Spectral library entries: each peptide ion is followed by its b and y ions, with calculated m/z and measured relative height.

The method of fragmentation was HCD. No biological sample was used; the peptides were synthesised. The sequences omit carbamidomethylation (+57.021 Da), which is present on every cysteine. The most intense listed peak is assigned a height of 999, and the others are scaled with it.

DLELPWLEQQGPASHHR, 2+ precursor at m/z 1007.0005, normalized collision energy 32
<peaks>
175.119:234 = y(1)
229.118:780 = b(2)
312.178:198 = y(2)
358.161:990 = b(3)
449.237:163 = y(3)
471.245:123 = b(4)
536.269:133 = y(4)
568.298:55 = b(5)
607.306:30 = y(5)
630.316:57 = y(11)^2
704.359:229 = y(6)
723.355:71 = y(12)^2
754.377:110 = b(6)
761.380:476 = y(7)
771.882:933 = y(13)^2
828.424:176 = y(14)^2
867.461:36 = b(7)
889.439:253 = y(8)
892.945:33 = y(15)^2
949.487:47 = y(16)^2
996.504:43 = b(8)
1017.497:323 = y(9)
1146.540:511 = y(10)
1259.624:362 = y(11)
1445.703:164 = y(12)
1542.756:999 = y(13)
1655.840:38 = y(14)
</peaks>

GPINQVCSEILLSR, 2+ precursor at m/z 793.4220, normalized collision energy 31
<peaks>
155.081:334 = b(2)
175.119:60 = y(1)
262.151:167 = y(2)
268.166:96 = b(3)
375.235:132 = y(3)
382.208:162 = b(4)
488.319:163 = y(4)
510.267:74 = b(5)
601.403:110 = y(5)
609.336:56 = b(6)
659.843:13 = y(11)^2
730.446:67 = y(6)
764.911:37 = y(13)^2
769.366:5 = b(7)
817.478:234 = y(7)
977.508:999 = y(8)
1076.577:642 = y(9)
1098.525:13 = b(10)
1204.635:270 = y(10)
1211.609:5 = b(11)
1318.678:377 = y(11)
1431.762:70 = y(12)
</peaks>

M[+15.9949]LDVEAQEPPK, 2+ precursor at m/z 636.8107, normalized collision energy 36
<peaks>
147.113:46 = y(1)
244.166:214 = y(2)
261.127:197 = b(2)
341.218:999 = y(3)
376.154:172 = b(3)
470.261:44 = y(4)
475.222:23 = b(4)
563.293:3 = y(10)^2
598.320:24 = y(5)
604.265:12 = b(5)
669.357:89 = y(6)
675.302:5 = b(6)
798.399:98 = y(7)
803.360:3 = b(7)
897.468:67 = y(8)
932.403:2 = b(8)
1012.495:112 = y(9)
1125.579:15 = y(10)
</peaks>

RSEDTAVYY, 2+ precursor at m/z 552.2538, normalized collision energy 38
<peaks>
182.081:618 = y(1)
345.145:251 = y(2)
373.183:75 = b(3)
488.210:353 = b(4)
589.258:254 = b(5)
660.295:999 = b(6)
759.363:659 = b(7)
922.427:91 = b(8)
</peaks>

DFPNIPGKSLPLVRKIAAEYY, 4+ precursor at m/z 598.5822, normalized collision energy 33
<peaks>
182.081:675 = y(1)
263.103:382 = b(2)
345.145:481 = y(2)
602.349:138 = y(16)^3
640.044:60 = y(17)^3
640.047:60 = b(18)^3
661.877:82 = y(11)^2
678.058:34 = y(18)^3
710.409:849 = y(19)^3
718.419:17 = y(12)^2
761.935:73 = y(13)^2
825.983:34 = y(14)^2
854.493:74 = y(15)^2
903.020:999 = y(16)^2
959.562:70 = y(17)^2
959.567:70 = b(18)^2
1013.541:20 = y(8)
1016.583:34 = y(18)^2
1322.747:64 = y(11)
</peaks>

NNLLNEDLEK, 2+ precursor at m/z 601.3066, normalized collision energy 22
<peaks>
147.113:83 = y(1)
229.093:752 = b(2)
276.155:62 = y(2)
342.177:708 = b(3)
389.239:39 = y(3)
430.722:9 = y(7)^2
455.261:161 = b(4)
487.264:48 = y(8)^2
504.266:82 = y(4)
544.285:72 = y(9)^2
569.304:19 = b(5)
633.309:124 = y(5)
698.347:20 = b(6)
747.352:780 = y(6)
813.374:10 = b(7)
860.436:999 = y(7)
926.458:9 = b(8)
973.520:512 = y(8)
1055.500:17 = b(9)
1087.563:14 = y(9)
</peaks>

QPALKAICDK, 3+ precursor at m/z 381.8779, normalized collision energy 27
<peaks>
147.113:258 = y(1)
226.119:56 = b(2)
262.140:235 = y(2)
268.131:43 = y(4)^2
303.649:58 = y(5)^2
367.697:546 = y(6)^2
422.170:944 = y(3)
424.239:273 = y(7)^2
459.758:602 = y(8)^2
499.260:190 = b(9)^2
508.284:134 = y(9)^2
535.254:562 = y(4)
606.292:999 = y(5)
734.387:295 = y(6)
847.471:24 = y(7)
918.508:18 = y(8)
</peaks>

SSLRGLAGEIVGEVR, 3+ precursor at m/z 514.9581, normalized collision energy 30
<peaks>
175.071:15 = b(2)
175.119:119 = y(1)
274.187:194 = y(2)
280.164:91 = y(5)^2
336.706:16 = y(6)^2
403.230:67 = y(3)
436.235:123 = b(9)^2
460.251:992 = y(4)
492.777:15 = b(10)^2
559.320:852 = y(5)
614.362:81 = b(6)
672.404:188 = y(6)
684.902:22 = y(13)^2
685.399:174 = b(7)
742.421:122 = b(8)
858.468:26 = y(8)
871.463:999 = b(9)
984.547:340 = b(10)
</peaks>